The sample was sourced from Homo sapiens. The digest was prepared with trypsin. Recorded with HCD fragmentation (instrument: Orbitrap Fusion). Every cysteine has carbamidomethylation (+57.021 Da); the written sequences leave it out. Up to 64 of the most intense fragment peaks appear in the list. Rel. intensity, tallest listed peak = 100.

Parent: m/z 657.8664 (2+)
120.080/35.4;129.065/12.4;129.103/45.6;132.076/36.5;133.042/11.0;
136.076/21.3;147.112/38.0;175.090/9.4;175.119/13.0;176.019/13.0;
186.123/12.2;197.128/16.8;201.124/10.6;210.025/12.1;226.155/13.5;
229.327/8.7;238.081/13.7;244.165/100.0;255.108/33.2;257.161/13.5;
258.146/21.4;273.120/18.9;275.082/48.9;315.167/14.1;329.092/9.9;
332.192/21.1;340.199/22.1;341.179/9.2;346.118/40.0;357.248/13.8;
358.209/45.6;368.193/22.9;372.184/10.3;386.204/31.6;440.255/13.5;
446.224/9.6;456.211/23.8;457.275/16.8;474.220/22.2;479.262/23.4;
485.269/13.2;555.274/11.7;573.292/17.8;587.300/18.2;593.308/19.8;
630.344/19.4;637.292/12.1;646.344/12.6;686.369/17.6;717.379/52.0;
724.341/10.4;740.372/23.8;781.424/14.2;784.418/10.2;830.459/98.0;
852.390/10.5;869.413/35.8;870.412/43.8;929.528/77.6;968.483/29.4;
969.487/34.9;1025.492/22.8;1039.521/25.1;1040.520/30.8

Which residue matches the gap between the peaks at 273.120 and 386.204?
The match is leucine or isoleucine (L/I): gap 113.084, residue mass 113.084.

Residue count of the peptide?
Peptide length = 14 residues.

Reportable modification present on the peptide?
None.

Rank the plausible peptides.
AGSGLVLSGSEIPK, 0.99

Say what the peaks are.
- 129.065: b2+
- 129.103: y1-H2O+
- 147.112: y1+
- 226.155: y2-H2O+
- 244.165: y2+
- 255.108: b4-H2O+
- 258.146: internal SGL
- 273.120: b4+
- 315.167: internal GSGL
- 357.248: y3+
- 358.209: a5+
- 368.193: b5-H2O+
- 386.204: b5+
- 457.275: a6+
- 485.269: b6+
- 630.344: y6+
- 717.379: y7+
- 830.459: y8+
- 929.528: y9+